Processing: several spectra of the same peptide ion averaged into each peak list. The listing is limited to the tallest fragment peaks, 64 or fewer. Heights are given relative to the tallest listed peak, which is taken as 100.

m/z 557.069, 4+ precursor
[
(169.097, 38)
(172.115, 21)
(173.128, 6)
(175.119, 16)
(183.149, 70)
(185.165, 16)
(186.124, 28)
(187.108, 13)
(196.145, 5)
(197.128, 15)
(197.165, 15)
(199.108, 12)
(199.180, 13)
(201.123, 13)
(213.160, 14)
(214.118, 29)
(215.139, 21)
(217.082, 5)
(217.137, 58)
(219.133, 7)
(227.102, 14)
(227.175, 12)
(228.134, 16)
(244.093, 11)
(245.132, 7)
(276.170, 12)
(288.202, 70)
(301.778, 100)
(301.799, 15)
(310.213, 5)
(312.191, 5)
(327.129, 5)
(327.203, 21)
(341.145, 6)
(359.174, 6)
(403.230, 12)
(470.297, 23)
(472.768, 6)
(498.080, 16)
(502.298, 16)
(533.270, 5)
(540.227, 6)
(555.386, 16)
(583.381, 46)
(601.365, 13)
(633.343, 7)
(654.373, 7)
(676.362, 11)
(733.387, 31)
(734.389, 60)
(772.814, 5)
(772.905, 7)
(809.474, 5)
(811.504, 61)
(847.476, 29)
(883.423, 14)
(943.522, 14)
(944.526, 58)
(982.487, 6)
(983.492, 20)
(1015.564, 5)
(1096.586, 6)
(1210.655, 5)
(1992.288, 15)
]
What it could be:
- KVELLPENSEFKPIVVDLR [99%]
Modifications: none | Chemical formula: C102H169N25O30 | From protein: LexA repressor (lexA, P0A7C2) | Protein positions: 164-182 | Organism: Escherichia coli | Order not fixed by the main ion series: K1-L4, P6-E7, N8-K12, P13-I14
Identified fragments: 175.119 -> y(1); 288.202 -> y(2); 403.230 -> y(3); 502.298 -> y(4); 601.365 -> y(5); 811.504 -> y(7); 470.297 -> b(4); 583.381 -> b(5); 809.474 -> b(7); 555.386 -> a(5); 310.213 -> int(PIV); 341.145 -> int(PEN)

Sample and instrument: Source species: Escherichia coli. The data were collected using HCD fragmentation.